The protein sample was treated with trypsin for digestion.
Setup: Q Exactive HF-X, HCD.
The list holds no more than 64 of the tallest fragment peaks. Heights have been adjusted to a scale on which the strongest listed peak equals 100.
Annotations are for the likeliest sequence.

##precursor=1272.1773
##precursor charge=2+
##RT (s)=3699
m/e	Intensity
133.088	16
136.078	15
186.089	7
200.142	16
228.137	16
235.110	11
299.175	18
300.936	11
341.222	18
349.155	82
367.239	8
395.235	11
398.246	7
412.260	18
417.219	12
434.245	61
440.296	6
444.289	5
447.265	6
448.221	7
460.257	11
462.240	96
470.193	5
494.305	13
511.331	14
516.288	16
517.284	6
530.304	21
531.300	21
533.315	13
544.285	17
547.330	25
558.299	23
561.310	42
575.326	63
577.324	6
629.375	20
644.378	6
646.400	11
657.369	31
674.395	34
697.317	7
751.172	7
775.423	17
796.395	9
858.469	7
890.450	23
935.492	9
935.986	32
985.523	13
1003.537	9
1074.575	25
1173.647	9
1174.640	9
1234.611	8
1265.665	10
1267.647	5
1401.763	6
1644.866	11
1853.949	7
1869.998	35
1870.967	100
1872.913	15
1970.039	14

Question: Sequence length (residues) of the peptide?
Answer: The peptide has 24 residues.

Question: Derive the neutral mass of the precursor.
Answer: 2542.340 Da. Working: subtract the proton mass 1.00728 from the m/z, then multiply by 2.

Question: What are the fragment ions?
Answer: y4 = 460.26; y5 +A = 531.30; y6 +L = 644.38; y7 +M = 775.42; y8 +D = 890.45; y9 +I = 1003.54; y10 +A = 1074.58; y11 +V = 1173.65; y18 2+ = 935.49; b2 +YA = 235.11; b3 +N = 349.16; b4 +I = 462.24; b5 +I = 575.33; b6 +V = 674.40; y2-H2O = 200.14; y9-H2O = 985.52; b5-NH3 = 558.30; b6-NH3 = 657.37; a4 = 434.25; a5 = 547.33; a6 = 646.40; int(ANI) = 299.18; int(NII) = 341.22; int(NLVA) = 398.25; int(ANII) = 412.26; int(NIIV) = 440.30; int(PEGGE) = 470.19; Y immonium = 136.08; y11 isotope = 1174.64

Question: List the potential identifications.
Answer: YANIIVPEGGENLVAIDMLANQAK
Match probability: 99%
Lower-ranked matches: none

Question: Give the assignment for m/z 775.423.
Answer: m/z 775.423 is labelled y7, which refers to the last 7 residues (MLANQAK), charge 1+.

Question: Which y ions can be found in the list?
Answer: y4, y5, y6, y7, y8, y9, y10, y11 and y18.